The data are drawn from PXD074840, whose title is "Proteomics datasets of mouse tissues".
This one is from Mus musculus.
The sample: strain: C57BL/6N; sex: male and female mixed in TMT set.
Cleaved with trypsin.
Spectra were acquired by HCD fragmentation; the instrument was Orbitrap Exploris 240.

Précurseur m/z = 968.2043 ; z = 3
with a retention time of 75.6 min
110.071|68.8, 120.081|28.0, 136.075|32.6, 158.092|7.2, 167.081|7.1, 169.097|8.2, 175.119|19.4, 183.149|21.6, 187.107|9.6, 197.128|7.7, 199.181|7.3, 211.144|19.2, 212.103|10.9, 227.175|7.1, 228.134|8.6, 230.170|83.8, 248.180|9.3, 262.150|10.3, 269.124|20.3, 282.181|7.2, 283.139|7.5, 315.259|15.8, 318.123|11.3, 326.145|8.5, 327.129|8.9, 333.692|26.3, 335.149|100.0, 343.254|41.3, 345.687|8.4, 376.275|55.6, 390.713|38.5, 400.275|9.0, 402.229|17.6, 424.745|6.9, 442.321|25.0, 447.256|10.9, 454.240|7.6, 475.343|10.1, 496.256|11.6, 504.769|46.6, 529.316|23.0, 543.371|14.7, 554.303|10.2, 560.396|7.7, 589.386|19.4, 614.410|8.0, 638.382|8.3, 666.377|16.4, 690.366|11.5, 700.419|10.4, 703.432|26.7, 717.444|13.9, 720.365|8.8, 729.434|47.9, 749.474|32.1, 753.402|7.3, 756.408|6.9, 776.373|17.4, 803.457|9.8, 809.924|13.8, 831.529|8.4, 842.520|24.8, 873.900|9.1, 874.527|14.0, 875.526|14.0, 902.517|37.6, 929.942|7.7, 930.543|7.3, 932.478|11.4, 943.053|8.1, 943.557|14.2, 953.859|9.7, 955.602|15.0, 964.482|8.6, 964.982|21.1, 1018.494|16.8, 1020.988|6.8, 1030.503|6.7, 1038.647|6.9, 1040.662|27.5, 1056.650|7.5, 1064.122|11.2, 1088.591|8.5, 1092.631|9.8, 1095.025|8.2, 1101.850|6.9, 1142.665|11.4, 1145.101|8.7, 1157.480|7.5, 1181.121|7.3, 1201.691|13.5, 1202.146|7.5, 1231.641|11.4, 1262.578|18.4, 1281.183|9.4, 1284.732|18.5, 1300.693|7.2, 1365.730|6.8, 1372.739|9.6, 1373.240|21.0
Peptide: (tmt)-LVTADIITVENK(tmt)ELEGVLGDC(cam)R (prob. 0.99)
Modifications: a TMT 6/10/11-plex tag on the N-terminus, a TMT 6/10/11-plex tag on K12 and carbamidomethylation on C21 | Elemental formula: C120[13C]8H218N30[15N]2O41S | Calculated monoisotopic mass: 2901.5887 Da | Share of listed intensity explained: 34% | Cleavages seen: 14 of 21 | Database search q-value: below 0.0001 | Protein: Arsenite methyltransferase (As3mt, Q91WU5) | Protein's organism: Mus musculus | Neutral mass: 2901.591 Da | Order not fixed by the main ion series: V9-E10, N11-E13, L14-E15, V17-D20
Explained peaks:
- 158.092: y1-NH3
- 175.119: y1
- 230.170: cleaved tag
- 315.259: a1
- 318.123: y2-NH3
- 335.149: y2
- 343.254: b1
- 442.321: b2
- 543.371: b3
- 614.410: b4
- 700.419: internal VENK(tmt)
- 729.434: b5
- 776.373: y7
- 809.924: y12++
- 842.520: b6
- 943.053: b13++
- 943.557: b13++ isotope
- 955.602: b7
- 1018.494: y9
- 1038.647: b8-H2O
- 1056.650: b8
- 1064.122: b15++
- 1092.631: b16++
- 1145.101: y18++
- 1284.732: b20++